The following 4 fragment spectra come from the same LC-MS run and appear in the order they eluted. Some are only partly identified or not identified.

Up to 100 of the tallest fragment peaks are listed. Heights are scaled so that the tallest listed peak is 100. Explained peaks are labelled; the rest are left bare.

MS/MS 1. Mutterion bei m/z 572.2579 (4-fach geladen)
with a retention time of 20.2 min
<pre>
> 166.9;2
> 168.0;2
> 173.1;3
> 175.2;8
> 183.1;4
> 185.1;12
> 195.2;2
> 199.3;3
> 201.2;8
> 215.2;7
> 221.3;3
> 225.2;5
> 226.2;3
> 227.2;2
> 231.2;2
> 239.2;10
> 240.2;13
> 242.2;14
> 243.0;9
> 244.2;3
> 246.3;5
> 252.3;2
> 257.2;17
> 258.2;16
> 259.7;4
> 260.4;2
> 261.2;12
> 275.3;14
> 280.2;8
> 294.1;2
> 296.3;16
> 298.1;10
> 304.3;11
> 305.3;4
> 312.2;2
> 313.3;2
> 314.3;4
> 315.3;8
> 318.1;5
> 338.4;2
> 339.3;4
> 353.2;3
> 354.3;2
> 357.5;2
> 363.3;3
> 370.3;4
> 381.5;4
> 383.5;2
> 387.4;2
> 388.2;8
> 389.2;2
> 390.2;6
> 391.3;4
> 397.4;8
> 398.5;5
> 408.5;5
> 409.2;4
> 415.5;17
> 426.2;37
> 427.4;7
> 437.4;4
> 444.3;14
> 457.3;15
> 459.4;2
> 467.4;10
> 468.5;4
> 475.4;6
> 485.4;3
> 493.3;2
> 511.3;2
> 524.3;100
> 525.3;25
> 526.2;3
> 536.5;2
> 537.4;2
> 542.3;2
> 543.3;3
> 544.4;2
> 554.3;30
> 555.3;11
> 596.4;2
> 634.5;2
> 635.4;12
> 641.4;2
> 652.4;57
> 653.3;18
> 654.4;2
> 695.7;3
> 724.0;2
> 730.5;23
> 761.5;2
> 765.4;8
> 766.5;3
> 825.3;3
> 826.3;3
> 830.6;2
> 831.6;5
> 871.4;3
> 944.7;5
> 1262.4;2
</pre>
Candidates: no confident match
Measured neutral mass: 2285.002 Da

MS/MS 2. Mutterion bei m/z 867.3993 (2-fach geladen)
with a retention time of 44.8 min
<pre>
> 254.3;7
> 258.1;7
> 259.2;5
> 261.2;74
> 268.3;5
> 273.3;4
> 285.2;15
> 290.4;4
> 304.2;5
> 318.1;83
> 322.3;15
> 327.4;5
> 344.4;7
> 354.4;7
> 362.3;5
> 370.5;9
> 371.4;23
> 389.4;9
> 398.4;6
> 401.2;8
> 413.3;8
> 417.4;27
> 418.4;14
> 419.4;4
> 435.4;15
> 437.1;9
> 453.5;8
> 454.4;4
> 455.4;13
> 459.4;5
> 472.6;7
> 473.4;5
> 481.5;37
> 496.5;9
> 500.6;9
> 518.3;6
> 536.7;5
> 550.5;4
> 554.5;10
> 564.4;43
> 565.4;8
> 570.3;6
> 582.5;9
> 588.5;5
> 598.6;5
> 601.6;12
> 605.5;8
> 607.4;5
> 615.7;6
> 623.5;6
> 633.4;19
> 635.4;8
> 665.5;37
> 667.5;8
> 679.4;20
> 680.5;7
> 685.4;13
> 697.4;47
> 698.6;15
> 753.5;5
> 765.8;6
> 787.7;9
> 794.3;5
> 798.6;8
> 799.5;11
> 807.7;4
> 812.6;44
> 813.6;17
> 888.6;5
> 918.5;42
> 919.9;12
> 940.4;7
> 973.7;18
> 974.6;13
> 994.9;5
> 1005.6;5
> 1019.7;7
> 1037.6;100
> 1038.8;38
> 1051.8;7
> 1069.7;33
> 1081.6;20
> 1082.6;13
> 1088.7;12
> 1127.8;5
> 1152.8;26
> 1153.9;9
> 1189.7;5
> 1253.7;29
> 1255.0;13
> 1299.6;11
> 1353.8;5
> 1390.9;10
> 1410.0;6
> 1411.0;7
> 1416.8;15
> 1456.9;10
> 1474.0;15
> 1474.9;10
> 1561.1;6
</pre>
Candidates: unknown
Measured neutral mass: 1732.784 Da

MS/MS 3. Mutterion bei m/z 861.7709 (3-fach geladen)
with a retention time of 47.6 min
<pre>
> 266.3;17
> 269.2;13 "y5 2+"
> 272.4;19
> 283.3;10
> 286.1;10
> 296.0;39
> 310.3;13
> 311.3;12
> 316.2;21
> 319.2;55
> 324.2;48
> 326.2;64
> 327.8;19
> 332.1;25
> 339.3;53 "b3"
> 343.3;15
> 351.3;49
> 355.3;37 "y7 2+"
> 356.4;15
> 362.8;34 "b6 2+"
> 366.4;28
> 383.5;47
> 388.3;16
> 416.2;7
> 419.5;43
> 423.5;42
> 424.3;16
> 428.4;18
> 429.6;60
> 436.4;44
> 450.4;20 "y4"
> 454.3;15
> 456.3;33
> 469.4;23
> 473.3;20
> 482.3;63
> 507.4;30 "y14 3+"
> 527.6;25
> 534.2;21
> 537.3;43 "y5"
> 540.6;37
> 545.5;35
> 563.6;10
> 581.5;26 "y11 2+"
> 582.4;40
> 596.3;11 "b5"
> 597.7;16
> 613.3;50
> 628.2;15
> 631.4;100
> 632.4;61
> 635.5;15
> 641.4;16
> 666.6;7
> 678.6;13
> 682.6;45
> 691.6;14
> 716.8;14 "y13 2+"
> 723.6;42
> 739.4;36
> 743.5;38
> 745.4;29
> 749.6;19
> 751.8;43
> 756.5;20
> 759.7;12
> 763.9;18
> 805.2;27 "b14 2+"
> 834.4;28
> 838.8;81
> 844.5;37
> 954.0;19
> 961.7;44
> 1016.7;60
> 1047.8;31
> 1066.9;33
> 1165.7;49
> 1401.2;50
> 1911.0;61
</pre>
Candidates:
- KPLEKQKDPSEK(me)SVHEGDSSSEK	30%
- K(me)PLEKQKDPSEKSVHEGDSSSEK	10%
- KPLEKQK(me)DPSEKSVHEGDSSSEK	10%
The peaks do not settle the modification site.
Measured neutral mass: 2582.291 Da

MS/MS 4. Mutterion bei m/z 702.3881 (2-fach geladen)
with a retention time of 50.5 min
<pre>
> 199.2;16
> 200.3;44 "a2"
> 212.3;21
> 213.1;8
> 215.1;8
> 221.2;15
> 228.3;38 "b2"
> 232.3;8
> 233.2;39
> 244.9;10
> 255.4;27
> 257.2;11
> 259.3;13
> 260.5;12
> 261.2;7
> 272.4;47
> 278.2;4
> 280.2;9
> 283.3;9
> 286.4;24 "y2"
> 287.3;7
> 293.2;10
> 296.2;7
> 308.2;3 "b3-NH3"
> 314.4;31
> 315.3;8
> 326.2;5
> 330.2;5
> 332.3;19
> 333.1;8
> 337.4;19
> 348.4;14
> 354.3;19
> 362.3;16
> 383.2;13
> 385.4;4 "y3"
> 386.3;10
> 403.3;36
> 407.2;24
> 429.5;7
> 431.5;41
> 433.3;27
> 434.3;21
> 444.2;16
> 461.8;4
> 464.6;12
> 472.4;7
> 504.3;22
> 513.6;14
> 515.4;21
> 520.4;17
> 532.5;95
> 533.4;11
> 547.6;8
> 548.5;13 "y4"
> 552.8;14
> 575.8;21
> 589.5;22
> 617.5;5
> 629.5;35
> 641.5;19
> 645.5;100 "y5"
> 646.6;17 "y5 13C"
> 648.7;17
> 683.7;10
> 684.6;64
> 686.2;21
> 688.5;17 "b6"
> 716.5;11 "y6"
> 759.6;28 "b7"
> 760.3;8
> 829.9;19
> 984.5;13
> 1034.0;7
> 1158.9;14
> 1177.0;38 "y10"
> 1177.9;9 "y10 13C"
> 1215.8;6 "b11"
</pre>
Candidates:
- NIPSYIAPYVPR(me)	65%
Measured neutral mass: 1402.762 Da

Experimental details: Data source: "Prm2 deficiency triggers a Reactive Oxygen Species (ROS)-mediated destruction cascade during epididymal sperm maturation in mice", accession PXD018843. The sample analysed here came from Mus musculus. The study asks how loss of protamine 2 causes secondary sperm defects in mice. Epididymal sperm proteomes of Prm2-deficient, heterozygous and wild-type males were compared by label-free quantitative proteomics. Sperm lysed in RIPA with DTT; SDS-PAGE, lanes cut into 12 fractions, in-gel tryptic digestion; nanoAcquity LC on HSS-T3 C18 column coupled to LTQ Orbitrap Elite; label-free quantification. Digest: trypsin. The spectra come from LTQ Orbitrap Elite, and fragmentation was by CID. Fragment masses are of low resolution, good to about 0.5 m/z.